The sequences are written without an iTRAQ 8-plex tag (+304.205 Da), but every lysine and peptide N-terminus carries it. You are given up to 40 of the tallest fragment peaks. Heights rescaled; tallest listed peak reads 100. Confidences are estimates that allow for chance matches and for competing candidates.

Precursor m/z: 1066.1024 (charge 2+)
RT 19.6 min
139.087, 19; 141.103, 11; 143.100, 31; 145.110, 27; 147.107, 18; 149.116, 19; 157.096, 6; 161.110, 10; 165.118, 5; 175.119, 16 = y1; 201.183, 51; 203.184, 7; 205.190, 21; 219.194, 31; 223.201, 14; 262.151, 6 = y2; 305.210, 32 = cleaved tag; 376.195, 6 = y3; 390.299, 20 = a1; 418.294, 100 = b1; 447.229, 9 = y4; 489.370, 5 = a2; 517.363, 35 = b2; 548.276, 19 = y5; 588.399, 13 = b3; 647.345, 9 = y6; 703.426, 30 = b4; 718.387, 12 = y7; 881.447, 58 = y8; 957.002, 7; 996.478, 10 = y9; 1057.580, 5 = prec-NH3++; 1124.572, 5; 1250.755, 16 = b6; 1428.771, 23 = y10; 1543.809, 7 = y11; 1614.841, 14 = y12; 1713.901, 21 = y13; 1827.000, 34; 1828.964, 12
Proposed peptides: {"IVADKDYAVTANSR": "very strong, 99%"}
Share of listed intensity explained: 59%; Backbone bonds with an ion: 13 of 13; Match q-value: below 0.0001; Order taken from the database: none

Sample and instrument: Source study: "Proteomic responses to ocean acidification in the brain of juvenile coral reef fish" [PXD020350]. Taxon: Acanthochromis polyacanthus. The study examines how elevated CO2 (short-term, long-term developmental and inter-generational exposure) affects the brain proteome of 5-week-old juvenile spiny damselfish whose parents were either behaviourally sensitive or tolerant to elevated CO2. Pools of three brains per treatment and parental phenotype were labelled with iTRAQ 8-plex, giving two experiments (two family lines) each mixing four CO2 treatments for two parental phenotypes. Experimental condition: material: whole brain; time: juvenile, 5 weeks old; extract: protein, tryptic peptides, SCX fractionated; mixed channels: control and elevated CO2 (short-term, long-term, inter-generational) for sensitive and tolerant parental phenotypes. The digest was prepared with trypsin. The experiment used Q Exactive HF as its mass spectrometer.